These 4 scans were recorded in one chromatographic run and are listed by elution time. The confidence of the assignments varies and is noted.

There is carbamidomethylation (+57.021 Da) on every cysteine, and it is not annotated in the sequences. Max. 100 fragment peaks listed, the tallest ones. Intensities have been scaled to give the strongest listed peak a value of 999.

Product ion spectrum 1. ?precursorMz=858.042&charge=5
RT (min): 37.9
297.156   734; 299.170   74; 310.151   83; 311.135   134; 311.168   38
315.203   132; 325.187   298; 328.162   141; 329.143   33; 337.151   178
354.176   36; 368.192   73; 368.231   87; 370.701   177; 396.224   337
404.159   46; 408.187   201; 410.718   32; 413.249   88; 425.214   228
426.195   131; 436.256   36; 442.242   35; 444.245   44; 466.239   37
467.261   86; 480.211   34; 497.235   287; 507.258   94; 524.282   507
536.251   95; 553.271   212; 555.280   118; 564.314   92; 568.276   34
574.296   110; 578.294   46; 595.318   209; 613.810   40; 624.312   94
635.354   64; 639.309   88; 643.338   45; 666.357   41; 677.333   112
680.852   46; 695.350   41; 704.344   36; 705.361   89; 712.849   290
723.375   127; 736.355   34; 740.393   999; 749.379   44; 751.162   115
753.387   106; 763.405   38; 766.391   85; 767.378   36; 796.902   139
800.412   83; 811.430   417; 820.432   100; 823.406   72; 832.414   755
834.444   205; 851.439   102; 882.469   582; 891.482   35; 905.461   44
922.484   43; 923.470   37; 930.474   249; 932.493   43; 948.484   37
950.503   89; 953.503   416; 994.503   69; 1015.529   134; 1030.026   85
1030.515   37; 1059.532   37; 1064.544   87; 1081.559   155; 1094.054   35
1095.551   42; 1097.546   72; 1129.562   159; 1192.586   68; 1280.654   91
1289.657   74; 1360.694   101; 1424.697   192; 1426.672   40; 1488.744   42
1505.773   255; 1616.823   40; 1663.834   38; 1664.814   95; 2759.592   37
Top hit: KHEAGTVQVM[Oxidation]QQAPAAPVQAQAPQAVQPQAQQAAAPAQEAPK 0.90
PTMs: oxidation on M10
Peak annotations: internal QAP (297.156), internal VQA (299.170), internal AQE-H2O (311.135), y3 (315.203), internal PVQ (325.187), internal QQA (328.162), internal AQE (329.143), internal QPQ (354.176), internal QAPA (368.192), y7^2 (370.701), internal APVQ (396.224), internal M[Oxidation]QQ (404.159), internal QQAP (425.214), internal PAQE (426.195), internal PAAPV (436.256), y4 (444.245), b4 (466.239), internal PAQEA (497.235), internal PVQAQ (524.282), internal PQAQQ (553.271), b16^3 (555.280), internal PAAPVQ (564.314), internal PVQAQA (595.318), b6 (624.312), y6 (643.338), b12^2 (677.333), b13-NH3^2 (704.344), b7-H2O (705.361), b13^2 (712.849), b7 (723.375), y7 (740.393), y15^2 (753.387), b15^2 (796.902), y8 (811.430), b16-H2O^2 (823.406), b16^2 (832.414), b8 (851.439), y9 (882.469), b18^2 (930.474), b9-H2O (932.493), b9 (950.503), y10 (953.503), b19^2 (994.503), b20^2 (1030.026), y11-NH3 (1064.544), y11 (1081.559), b21^2 (1094.054), b10 (1097.546), b22^2 (1129.562), y12-NH3 (1192.586), y13 (1280.654), b12-CH4SO (1289.657), b13-CH4SO (1360.694), b13 (1424.697), y15-NH3 (1488.744), y15 (1505.773), y16-NH3 (1616.823), b16 (1663.834)

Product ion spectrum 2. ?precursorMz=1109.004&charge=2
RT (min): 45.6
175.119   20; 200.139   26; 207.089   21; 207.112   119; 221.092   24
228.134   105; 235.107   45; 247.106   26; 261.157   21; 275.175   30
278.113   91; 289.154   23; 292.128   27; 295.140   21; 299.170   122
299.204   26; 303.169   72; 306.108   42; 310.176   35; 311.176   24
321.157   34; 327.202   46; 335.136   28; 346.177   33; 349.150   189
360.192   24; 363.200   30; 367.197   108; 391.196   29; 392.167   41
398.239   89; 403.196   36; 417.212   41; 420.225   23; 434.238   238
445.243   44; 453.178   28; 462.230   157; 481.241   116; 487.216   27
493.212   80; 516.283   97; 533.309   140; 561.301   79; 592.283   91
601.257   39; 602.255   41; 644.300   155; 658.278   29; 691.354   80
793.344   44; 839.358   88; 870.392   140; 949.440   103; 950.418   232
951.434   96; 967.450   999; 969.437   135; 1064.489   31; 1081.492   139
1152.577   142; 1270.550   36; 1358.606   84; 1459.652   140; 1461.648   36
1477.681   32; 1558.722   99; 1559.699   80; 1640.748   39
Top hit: AYGGIVVTAS[Phospho]HNPPEYNGYK 0.85; or AYGGIVVT[Phospho]ASHNPPEYNGYK 0.15
These differ only in where the modification sits.
PTMs: phosphorylation on S10; Protein: Phosphoglucomutase (pgcA, P18159); Organism: Bacillus subtilis; Peptide ends: one end was not made by the enzyme
Peak annotations (first sequence): a2 (207.112), internal YG (221.092), internal GGI (228.134), b2 (235.107), internal YN (278.113), b3 (292.128), y2 (310.176), a4 (321.157), internal GGIV (327.202), internal YNG (335.136), b4 (349.150), y3 (367.197), internal YGGI (391.196), a5 (434.238), b5 (462.230), y4 (481.241), internal PPEY (487.216), a6 (533.309), b6 (561.301), internal PPEYN (601.257), y5 (644.300), internal PPEYNG (658.278), y7 (870.392), y8-H2O (949.440), y8-NH3 (950.418), y8 (967.450), y9 (1081.492), b12-H3PO4 (1152.577), y12-H3PO4 (1358.606), y13-H3PO4 (1459.652), y14-H3PO4 (1558.722)

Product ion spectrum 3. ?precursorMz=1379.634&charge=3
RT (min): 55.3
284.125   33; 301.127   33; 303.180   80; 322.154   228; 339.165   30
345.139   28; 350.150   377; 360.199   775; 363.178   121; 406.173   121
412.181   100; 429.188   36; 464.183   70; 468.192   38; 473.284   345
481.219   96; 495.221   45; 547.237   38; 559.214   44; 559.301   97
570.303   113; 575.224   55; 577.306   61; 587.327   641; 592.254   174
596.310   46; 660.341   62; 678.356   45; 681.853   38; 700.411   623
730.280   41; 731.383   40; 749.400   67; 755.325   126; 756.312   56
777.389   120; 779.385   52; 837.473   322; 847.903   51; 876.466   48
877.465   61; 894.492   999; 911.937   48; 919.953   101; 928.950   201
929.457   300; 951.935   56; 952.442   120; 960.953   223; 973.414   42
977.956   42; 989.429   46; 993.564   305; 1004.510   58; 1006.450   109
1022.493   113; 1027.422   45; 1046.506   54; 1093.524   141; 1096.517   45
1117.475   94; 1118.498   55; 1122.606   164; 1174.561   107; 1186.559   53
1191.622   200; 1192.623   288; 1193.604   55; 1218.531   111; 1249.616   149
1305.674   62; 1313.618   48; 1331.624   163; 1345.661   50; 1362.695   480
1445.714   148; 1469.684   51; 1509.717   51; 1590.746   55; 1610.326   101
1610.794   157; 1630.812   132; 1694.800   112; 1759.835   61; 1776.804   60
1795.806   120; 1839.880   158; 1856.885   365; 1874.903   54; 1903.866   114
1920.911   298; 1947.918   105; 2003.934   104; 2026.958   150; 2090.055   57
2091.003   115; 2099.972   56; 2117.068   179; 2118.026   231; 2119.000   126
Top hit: YWNQYPHQTLTASGEAVGLPEGQM[Oxidation]GNS[Phospho]EVGHLNIGAGR at M+2 0.99
PTMs: oxidation on M24 and phosphorylation on S27; Protein: 2,3-bisphosphoglycerate-independent phosphoglycerate mutase (gpmI, P39773); Organism: Bacillus subtilis
Peak annotations: internal PEG (284.125), y3 (303.180), a2 (322.154), internal ASGE (345.139), b2 (350.150), y4 (360.199), internal PHQ (363.178), internal NQY (406.173), internal PEGQ (412.181), internal WNQ (429.188), y5 (473.284), b7^2 (495.221), y6-NH3 (570.303), b4-NH3 (575.224), y6 (587.327), b4 (592.254), y12-H3PO4^2 (596.310), internal PHQTLT (678.356), y14-H3PO4^2 (681.853), y7 (700.411), b5 (755.325), y8 (837.473), y17-H3PO4^2 (847.903), y9-NH3 (877.465), y9 (894.492), y19-H3PO4^2 (960.953), b7 (989.429), y10 (993.564), b8 (1117.475), y11 (1122.606), y12-H3PO4 (1191.622), y12-H3PO4 M+1 (1192.623), b9 (1218.531), y13-H3PO4 (1305.674), b10-H2O (1313.618), b10 (1331.624), y14-H3PO4 (1362.695), y30^2 (1509.717), b13 (1590.746), y17-H3PO4 (1694.800), b15 (1776.804), y19-H3PO4 (1920.911), b18 (2003.934), y21-H3PO4 (2091.003), b19-NH3 (2099.972)

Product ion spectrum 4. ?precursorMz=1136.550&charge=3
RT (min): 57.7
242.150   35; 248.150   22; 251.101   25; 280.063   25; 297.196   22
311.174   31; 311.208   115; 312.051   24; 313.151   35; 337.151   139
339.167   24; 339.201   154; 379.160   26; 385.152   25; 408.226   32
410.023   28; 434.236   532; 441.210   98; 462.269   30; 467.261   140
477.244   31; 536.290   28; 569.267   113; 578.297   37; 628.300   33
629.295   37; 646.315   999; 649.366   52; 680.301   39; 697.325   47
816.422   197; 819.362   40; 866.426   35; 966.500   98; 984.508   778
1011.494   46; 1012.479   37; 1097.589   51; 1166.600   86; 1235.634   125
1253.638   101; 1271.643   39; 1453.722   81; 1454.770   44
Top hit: SYQPQSQQQSVQPQLQSISS[Phospho]LPAGIPDGTTR at M+1 0.50; or SYQPQSQQQSVQPQLQS[Phospho]ISSLPAGIPDGTTR at M+1 0.15; or SYQPQSQQQSVQPQLQSIS[Phospho]SLPAGIPDGTTR at M+1 0.15; or SYQPQSQQQS[Phospho]VQPQLQSISSLPAGIPDGTTR at M+1 0.05
These differ only in where the modification sits.
Protein: Repressor Rok (rok, O34857); Organism: Bacillus subtilis
Peak annotations (first sequence): internal QL (242.150), b2 (251.101), internal PQS (313.151), internal PQL (339.201), b3 (379.160), y4 (434.236), internal QPQS (441.210), internal QPQL (467.261), internal PQSQQ (569.267), y6-H2O (628.300), y6-NH3 (629.295), y6 (646.315), internal PQSQQQ (697.325), y8 (816.422), b7 (819.362), y10-H2O (966.500), y10 (984.508), y11 (1097.589), y13-H3PO4 (1253.638)

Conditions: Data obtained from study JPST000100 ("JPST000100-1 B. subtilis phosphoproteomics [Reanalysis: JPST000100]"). This sample is of Bacillus subtilis origin. Recorded for this sample: extract: phosphopeptide enrichment. Digested with trypsin. Spectra from TripleTOF 5600.